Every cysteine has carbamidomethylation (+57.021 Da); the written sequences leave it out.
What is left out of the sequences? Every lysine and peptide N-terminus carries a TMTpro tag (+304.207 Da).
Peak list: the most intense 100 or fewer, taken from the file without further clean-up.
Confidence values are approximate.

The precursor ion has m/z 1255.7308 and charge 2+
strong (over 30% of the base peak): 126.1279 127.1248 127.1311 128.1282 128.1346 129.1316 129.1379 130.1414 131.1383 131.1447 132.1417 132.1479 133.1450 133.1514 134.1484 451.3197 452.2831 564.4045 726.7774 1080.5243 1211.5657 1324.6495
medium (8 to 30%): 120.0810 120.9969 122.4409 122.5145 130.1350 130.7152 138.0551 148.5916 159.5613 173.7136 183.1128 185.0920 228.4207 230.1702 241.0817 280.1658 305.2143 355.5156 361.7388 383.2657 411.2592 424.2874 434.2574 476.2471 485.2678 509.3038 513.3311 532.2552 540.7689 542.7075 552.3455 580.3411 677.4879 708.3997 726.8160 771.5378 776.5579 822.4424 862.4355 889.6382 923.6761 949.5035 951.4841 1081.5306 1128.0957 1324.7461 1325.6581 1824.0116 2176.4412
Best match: FGAQNEEMLPSILVLLK
Reliability: secure, 99%
Modified residues: only the fixed ones | Monoisotopic mass: 2509.4475 Da | Mass error: -0.2 ppm | Intensity explained: 76% | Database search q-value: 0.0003 | Species: Rattus norvegicus | Measured neutral mass: 2509.447 Da | Residues the ladder does not order: P10-I12
Peak assignments:
- 120.08: F immonium
- 126.13: tag reporter
- 127.12: tag reporter
- 127.13: tag reporter
- 128.13: tag reporter
- 128.13: tag reporter
- 129.13: tag reporter
- 129.14: tag reporter
- 130.14: tag reporter
- 130.14: tag reporter
- 131.14: tag reporter
- 131.14: tag reporter
- 132.14: tag reporter
- 132.15: tag reporter
- 133.15: tag reporter
- 133.15: tag reporter
- 134.15: tag reporter
- 185.09: internal PS
- 305.21: intact tag
- 411.26: internal LPSI
- 424.29: a1
- 451.32: y1
- 452.28: b1
- 509.30: b2
- 552.35: a3
- 564.40: y2
- 580.34: b3
- 677.49: y3
- 708.40: b4
- 776.56: y4
- 822.44: b5
- 889.64: y5
- 951.48: b6
- 1080.52: b7
- 1081.53: b7 iso1
- 1211.57: b8
- 1324.65: b9
- 1325.66: b9 iso1

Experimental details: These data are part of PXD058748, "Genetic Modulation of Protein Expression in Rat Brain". The sample analysed here came from Rattus norvegicus. Sample details: material: whole brain. Digestion enzyme: trypsin. Measured on Orbitrap Fusion (HCD).